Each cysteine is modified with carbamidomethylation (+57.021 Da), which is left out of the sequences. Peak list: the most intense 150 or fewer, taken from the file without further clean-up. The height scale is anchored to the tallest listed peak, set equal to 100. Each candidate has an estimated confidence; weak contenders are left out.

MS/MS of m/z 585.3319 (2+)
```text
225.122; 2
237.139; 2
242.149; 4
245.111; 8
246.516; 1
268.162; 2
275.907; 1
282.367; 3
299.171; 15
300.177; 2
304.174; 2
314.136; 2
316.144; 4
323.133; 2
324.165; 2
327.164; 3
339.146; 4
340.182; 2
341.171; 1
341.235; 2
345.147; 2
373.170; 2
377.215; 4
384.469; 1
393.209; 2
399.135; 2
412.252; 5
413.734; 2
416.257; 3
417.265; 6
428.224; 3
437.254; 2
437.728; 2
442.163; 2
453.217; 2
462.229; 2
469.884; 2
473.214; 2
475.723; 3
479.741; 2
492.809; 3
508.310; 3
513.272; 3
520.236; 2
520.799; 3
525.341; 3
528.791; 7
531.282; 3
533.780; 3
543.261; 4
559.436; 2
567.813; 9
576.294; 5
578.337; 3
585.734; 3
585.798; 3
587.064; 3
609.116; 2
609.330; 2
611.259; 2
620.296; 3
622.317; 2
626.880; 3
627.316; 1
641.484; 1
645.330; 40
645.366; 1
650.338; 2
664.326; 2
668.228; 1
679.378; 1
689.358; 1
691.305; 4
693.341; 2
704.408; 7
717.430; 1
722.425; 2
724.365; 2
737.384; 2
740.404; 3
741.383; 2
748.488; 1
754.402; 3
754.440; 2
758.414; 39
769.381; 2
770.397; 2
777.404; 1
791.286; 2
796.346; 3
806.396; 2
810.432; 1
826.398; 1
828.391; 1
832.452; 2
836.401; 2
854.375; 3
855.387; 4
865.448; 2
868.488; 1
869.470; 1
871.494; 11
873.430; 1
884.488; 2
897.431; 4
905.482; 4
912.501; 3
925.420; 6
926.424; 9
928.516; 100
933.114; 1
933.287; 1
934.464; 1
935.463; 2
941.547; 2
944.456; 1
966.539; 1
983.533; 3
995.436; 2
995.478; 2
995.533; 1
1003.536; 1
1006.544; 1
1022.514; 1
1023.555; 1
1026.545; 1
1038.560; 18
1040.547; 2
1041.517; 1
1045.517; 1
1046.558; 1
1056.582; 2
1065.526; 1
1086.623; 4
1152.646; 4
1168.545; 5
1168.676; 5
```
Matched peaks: 416.257 is y3, 531.282 is y4, 645.330 is y5, 758.414 is y6, 871.494 is y7, 928.516 is y8, 1056.582 is y9, 528.791 is y9^2+, 242.149 is b2, 299.171 is b3, 412.252 is b4, 525.341 is b5, 754.402 is b7, 995.533 is b9, 513.272 is y4-18, 627.316 is y5-18, 740.404 is y6-18, 741.383 is y6-17, 1038.560 is y9-18, 225.122 is b2-17, 508.310 is b5-17, 737.384 is b7-17, 300.177 is b3 M+1
Assignment: LQGLINDLQR
Posterior probability: 99%
Close rivals: none
PTMs: none | Matched intensity: 50% | Backbone bonds with an ion: 8 of 9 | From protein: Desmoplakin (Dsp, F1LMV6) | Location: 1773-1782 | Protein's organism: Rattus norvegicus | Specificity: one end was not made by the enzyme

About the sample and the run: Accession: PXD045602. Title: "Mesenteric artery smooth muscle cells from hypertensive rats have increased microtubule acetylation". Sample origin: Rattus norvegicus. The sample: material: mesenteric artery; extract: anti-acetylated tubulin immunoprecipitation, trypsin and Glu-C digest. Proteolytic enzyme: trypsin. Measured on timsTOF Pro. Fragments with a clear isotope pattern were recalculated as singly charged ions.